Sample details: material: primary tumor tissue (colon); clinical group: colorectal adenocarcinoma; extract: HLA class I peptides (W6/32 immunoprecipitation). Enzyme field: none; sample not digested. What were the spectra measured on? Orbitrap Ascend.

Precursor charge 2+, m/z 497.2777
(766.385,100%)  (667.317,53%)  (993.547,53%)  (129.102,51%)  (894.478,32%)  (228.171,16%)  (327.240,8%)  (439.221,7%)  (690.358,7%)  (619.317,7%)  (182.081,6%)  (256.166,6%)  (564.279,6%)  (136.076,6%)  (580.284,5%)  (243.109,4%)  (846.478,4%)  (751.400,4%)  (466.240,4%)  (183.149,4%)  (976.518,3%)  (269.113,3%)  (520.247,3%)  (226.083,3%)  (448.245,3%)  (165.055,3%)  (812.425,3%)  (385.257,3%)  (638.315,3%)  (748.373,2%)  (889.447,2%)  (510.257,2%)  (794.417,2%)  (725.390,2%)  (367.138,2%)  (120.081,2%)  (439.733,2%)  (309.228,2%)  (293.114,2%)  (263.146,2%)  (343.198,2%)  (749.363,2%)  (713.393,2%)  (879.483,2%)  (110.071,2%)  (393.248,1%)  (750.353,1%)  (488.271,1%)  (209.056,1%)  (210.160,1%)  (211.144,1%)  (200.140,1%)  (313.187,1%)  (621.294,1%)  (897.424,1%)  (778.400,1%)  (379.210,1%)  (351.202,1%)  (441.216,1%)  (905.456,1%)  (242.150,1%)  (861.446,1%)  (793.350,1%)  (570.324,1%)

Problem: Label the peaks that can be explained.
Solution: 379.210 y(3), 466.240 y(4), 580.284 y(5), 667.317 y(6), 766.385 y(7), 894.478 y(8), 228.171 b(2), 327.240 b(3), 748.373 y(7)-H2O, 749.363 y(7)-NH3, 210.160 b(2)-H2O, 211.144 b(2)-NH3, 309.228 b(3)-H2O, 488.271 parent-H2O++, 993.547 parent, 120.081 immonium F

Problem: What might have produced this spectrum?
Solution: VKVSNSGRF, probability 99%

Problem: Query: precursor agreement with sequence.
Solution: The deviation from the calculated m/z of 497.2774 is +0.5 ppm.

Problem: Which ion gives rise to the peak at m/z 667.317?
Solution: m/z 667.317 corresponds to y(6), i.e. the last 6 residues (SNSGRF), charge 1+.

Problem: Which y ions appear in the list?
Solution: y3, y4, y5, y6, y7 and y8.

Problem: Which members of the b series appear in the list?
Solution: b2 and b3.